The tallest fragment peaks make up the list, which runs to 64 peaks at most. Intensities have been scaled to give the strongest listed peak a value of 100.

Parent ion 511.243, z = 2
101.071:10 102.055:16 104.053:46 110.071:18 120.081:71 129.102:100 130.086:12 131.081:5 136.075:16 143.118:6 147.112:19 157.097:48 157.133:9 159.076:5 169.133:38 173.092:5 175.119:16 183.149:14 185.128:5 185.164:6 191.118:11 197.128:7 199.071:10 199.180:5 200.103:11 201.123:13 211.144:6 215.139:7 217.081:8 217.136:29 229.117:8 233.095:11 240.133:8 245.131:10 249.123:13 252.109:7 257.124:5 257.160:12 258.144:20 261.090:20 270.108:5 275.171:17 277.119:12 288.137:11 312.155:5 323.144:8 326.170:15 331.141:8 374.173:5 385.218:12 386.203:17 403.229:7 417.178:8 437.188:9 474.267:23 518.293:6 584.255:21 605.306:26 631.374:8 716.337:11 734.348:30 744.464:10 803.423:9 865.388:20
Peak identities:
mz,ion
101.071,imm. Q
102.055,imm. E
104.053,imm. M
129.102,a1
130.086,y1-NH3
147.112,y1
157.097,b1
200.103,int AQ
233.095,int ME-CO
257.124,int QQ
257.160,y2-H2O
258.144,y2-NH3
261.090,int ME
275.171,y2
288.137,b2
331.141,int MAQ
385.218,y3-H2O
386.203,y3-NH3
403.229,y3
417.178,b3
474.267,y4
605.306,y5
716.337,y6-H2O
734.348,y6
865.388,y7
Match: [+43.0058]-LMEMAQQK
Conf.: 90%
Runners-up: n/a
Modifications: carbamylation on the N-terminus; Chemical formula: C41H72N12O14S2; Intensity explained: 53%; Measured neutral mass: 1020.471 Da

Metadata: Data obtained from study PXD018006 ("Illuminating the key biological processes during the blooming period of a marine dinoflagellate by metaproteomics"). The sample was sourced from Prorocentrum donghaiense. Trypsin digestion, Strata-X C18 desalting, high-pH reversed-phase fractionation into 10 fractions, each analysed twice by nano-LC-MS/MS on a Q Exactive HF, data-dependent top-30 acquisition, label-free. Recorded for this sample: material: cells (field phytoplankton); setting: coastal sea, dinoflagellate bloom area; extract: tryptic peptides, high-pH reversed-phase fraction. Peptides were generated by digestion with trypsin. The fragmentation method was HCD, and the measurements were made on Q Exactive HF.